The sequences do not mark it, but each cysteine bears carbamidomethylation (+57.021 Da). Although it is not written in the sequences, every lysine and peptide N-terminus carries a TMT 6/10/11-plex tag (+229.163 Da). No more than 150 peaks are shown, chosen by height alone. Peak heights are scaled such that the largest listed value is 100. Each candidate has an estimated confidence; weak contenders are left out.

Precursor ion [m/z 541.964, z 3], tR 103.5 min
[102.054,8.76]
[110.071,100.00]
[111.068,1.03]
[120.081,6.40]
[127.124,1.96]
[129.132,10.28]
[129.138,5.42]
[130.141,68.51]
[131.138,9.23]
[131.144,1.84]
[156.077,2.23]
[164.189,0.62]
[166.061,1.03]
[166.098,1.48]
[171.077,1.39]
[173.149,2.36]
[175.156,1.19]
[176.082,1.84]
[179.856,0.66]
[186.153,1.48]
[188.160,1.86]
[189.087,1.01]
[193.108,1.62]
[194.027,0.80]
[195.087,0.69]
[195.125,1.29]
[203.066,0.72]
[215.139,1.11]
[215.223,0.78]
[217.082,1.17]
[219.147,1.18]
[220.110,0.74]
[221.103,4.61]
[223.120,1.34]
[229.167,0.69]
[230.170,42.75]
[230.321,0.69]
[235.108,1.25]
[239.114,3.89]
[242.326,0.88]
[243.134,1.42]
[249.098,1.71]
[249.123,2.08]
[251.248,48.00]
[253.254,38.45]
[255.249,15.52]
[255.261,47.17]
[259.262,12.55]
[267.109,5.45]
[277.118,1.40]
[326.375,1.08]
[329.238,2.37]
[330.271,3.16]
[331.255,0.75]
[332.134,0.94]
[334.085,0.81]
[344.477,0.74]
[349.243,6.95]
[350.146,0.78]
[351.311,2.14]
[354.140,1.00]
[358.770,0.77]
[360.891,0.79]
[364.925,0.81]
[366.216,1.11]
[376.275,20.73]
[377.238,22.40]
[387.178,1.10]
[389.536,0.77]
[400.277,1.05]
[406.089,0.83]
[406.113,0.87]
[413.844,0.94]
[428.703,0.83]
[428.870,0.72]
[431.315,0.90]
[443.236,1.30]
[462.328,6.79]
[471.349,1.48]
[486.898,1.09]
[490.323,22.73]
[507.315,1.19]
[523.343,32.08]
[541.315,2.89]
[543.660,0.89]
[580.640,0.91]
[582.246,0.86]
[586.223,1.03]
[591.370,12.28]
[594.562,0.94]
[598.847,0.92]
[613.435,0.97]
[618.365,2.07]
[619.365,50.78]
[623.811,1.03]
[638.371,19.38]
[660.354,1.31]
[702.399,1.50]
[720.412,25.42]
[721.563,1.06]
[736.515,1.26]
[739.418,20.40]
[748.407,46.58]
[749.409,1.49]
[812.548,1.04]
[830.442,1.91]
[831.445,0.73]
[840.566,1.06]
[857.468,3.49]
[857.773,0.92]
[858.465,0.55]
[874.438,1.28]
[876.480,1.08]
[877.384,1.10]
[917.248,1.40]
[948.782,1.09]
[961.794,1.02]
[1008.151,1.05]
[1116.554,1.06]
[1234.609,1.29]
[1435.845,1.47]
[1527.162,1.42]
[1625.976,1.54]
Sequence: FLEEHTDFK (99%)
Modified residues: only the fixed ones; Formula: C70[13C]8H116N14[15N]2O21; Monoisotopic mass: 1622.8710 Da; Share of listed intensity explained: 68%; Neutral mass: 1622.870 Da; Order taken from the database: none
Assignments: E immonium (102.054), H immonium (110.071), F immonium (120.081), reporter (127.124), reporter (129.132), reporter (129.138), reporter (130.141), reporter (131.138), reporter (131.144), internal TD-CO (189.087), internal LE-CO (215.139), internal TD (217.082), internal HT-H2O (221.103), whole tag (230.170), internal HT (239.114), internal LE (243.134), internal EH-H2O (249.098), internal EH (267.109), a1 (349.243), internal HTD (354.140), y1 (376.275), b1 (377.238), b5^2 (443.236), a2 (462.328), b2 (490.323), y2 (523.343), a3 (591.370), b3 (619.365), y3 (638.371), a4 (720.412), y4 (739.418), b4 (748.407), b4 13C (749.409), y5 (876.480), y7-H2O (1116.554)

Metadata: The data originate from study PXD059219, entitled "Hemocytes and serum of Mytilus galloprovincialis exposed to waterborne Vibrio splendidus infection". The sample was taken from Mytilus galloprovincialis. Experimental condition: run type: fraction series; material: hemocytes; tmt mix: 5 control and 5 Vibrio splendidus infected pools; fraction: high pH fraction 4. Peptides were generated by digestion with trypsin. Source instrument: LTQ Orbitrap Elite.